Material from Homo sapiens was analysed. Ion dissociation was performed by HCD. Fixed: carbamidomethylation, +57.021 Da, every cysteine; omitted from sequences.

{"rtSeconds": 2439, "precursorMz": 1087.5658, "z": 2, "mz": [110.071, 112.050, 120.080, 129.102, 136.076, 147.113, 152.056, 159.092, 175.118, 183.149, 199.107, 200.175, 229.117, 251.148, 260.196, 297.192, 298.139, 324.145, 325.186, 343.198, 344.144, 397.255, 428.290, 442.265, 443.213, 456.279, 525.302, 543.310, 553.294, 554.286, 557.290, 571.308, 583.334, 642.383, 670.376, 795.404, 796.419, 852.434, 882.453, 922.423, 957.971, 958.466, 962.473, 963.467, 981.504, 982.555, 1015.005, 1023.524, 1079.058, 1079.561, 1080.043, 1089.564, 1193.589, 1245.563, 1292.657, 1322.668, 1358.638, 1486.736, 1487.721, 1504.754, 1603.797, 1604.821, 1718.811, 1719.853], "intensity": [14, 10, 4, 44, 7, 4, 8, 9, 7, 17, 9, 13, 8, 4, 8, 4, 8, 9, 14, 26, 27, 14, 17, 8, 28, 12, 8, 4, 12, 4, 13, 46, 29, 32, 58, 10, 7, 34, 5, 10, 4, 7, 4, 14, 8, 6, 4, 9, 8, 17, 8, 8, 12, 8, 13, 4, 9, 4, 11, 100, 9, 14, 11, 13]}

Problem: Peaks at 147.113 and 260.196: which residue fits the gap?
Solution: gap=113.083; residue=leucine or isoleucine (L/I); residue mass=113.084

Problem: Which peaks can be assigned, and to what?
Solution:
- y1 +K, 147.113
- y2 +L, 260.196
- y3 +H, 397.255
- y4 +W, 583.334
- y6 +PD, 795.404
- y7 +G, 852.434
- y9 +VQ, 1079.561
- y13, 1504.754
- y18^2, 1023.524
- b3 +KVD, 343.198
- b4 +I, 456.279
- b5 +D, 571.308
- b6 +V, 670.376
- b8 +PD, 882.453
- b17^2, 957.971
- y1-H2O, 129.102
- y8-H2O, 962.473
- y8-NH3, 963.467
- y13-H2O, 1486.736
- y13-NH3, 1487.721
- y18-NH3^2, 1015.005
- b3-H2O, 325.186
- b5-H2O, 553.294
- b5-NH3, 554.286
- a2, 200.175
- a5, 543.310
- a6, 642.383
- p-NH3^2, 1079.058
- int DI, 229.117
- int HL, 251.148
- int WH, 324.145
- int DID, 344.144
- int VDID, 443.213
- imm. H, 110.071
- imm. W, 159.092
- b17^2 M+1, 958.466

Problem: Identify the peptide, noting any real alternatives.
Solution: {"KVDIDVPDVNVQGPDWHLK": "near certain, 99%"}

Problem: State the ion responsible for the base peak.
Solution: m/z 1504.754 is assigned as y13, that is, the last 13 residues (PDVNVQGPDWHLK), charge 1+.

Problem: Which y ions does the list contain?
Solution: y1, y2, y3, y4, y6, y7, y9, y13 and y18.

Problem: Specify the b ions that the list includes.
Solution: b3, b4, b5, b6, b8 and b17.

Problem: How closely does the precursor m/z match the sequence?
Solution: Compared with the calculated m/z (1087.5657), the error amounts to +0.1 ppm.